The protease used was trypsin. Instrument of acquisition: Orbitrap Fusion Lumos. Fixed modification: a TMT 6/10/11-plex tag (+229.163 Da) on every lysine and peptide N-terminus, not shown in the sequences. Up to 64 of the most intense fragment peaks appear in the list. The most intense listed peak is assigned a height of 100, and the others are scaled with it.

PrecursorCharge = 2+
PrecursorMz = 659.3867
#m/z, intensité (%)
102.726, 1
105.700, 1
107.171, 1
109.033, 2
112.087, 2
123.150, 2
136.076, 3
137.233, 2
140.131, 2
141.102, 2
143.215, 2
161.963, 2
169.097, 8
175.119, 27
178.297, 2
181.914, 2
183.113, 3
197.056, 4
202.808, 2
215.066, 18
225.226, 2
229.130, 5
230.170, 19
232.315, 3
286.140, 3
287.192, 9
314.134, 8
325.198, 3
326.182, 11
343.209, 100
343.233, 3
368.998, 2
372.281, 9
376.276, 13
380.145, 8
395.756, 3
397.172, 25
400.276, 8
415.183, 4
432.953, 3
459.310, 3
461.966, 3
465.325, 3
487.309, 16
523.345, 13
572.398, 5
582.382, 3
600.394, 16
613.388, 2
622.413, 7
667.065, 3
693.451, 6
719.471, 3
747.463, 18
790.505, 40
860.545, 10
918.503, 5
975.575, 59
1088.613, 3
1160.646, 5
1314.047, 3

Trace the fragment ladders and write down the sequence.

The precursor sits at m/z 659.3867 with charge 2+, so the neutral mass is 1316.759 Da.

Series: y; read from: C-terminus; start: water plus a proton (19.018):
y1 175.119: +156.101 = R
y3 343.209: +168.090 = a gap consistent with A + P
y(n) 918.503: +575.294 = residues left unassigned
The last y ion falls 399.26 short of MH+, which corresponds to a gap consistent with A + V, or G + L/I, after taking off the terminal +229.16

b series from the N-terminal end, starting value H+ (1.007):
b1 287.192: +286.185 = G with the terminal +229.16
b2 400.276: +113.084 = L/I
b3 487.309: +87.033 = S
b4 600.394: +113.085 = L/I
b5 747.463: +147.069 = F
b6 860.545: +113.082 = L/I
b7 975.575: +115.030 = D
(MH+ - H2O) less the final b ion: 324.18 = residues left unassigned

Together the steps give GLSLFLD[gap 168.090]R, with each open stretch written as its mass. I and L are not distinguished.

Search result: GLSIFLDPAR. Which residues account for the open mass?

PA weighs 168.090, for the gap of 168.090.
Calculated mass 1316.766 Da; observed 1316.759 Da.

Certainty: good, 90%
Annotated peaks:
| m/z | ion |
|---|---|
| 175.12 | y1 |
| 343.21 | y3 |
| 918.50 | y8 |
| 287.19 | b1 |
| 400.28 | b2 |
| 487.31 | b3 |
| 600.39 | b4 |
| 747.46 | b5 |
| 860.55 | b6 |
| 975.58 | b7 |
| 229.13 | y2-NH3 |
| 325.20 | y3-H2O |
| 326.18 | y3-NH3 |
| 582.38 | b4-H2O |
| 372.28 | a2 |
| 459.31 | a3 |
| 572.40 | a4 |
| 719.47 | a5 |
| 141.10 | internal PA-CO |
| 169.10 | internal PA |
| 112.09 | R-NH3 immonium |
| 230.17 | tag ion |